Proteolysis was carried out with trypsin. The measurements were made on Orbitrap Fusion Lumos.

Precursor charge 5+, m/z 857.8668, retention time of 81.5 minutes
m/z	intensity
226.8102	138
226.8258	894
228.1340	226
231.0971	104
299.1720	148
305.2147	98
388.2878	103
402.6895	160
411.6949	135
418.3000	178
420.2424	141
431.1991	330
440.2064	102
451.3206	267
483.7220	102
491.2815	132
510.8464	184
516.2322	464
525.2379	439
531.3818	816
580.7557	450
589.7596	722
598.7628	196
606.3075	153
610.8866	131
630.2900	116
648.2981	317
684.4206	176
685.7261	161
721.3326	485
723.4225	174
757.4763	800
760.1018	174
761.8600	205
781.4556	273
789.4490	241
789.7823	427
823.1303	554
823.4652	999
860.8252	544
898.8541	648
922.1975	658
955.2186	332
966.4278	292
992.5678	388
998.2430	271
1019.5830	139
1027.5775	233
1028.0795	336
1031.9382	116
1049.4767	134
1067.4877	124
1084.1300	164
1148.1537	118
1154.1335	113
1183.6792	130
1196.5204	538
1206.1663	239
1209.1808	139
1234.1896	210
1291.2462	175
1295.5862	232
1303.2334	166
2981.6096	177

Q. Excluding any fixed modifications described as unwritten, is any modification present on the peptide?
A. Yes. Mods: a TMTpro tag on the N-terminus, a TMTpro tag on K30 and a TMTpro tag on K31.

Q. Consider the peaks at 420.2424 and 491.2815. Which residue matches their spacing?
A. Gap: 71.0391 | Match: alanine (A) | Residue mass: 71.0371

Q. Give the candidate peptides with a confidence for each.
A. (tmtpro)-DANDTGSTEVQVALLTAQINHLQGHFAEHK(tmtpro)K(tmtpro) (98%)

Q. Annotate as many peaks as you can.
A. y(1) = 451.3206, y(3) 2+ = 510.8464, y(5) 2+ = 610.8866, y(6) 2+ = 684.4206, y(8) 2+ = 781.4556, y(12) 2+ = 1027.5775, y(13) 2+ = 1084.1300, y(14) 2+ = 1148.1537, y(15) 2+ = 1183.6792, y(15) 3+ = 789.4490, y(16) 2+ = 1234.1896, y(16) 3+ = 823.1303, y(17) 3+ = 860.8252, y(19) 3+ = 922.1975, y(20) 3+ = 955.2186, b(1) = 420.2424, b(2) = 491.2815, b(8)-NH3 = 1049.4767, internal-QVA = 299.1720, intact tag = 305.2147, y(15) 3+ isotope = 789.7823, y(16) 3+ isotope = 823.4652, y(12) 2+ isotope = 1028.0795

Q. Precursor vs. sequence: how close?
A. The expected m/z is 857.8687, making the error -2.2 ppm.

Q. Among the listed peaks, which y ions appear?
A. y1, y3, y5, y6, y8, y12, y13, y14, y15, y16, y17, y19 and y20.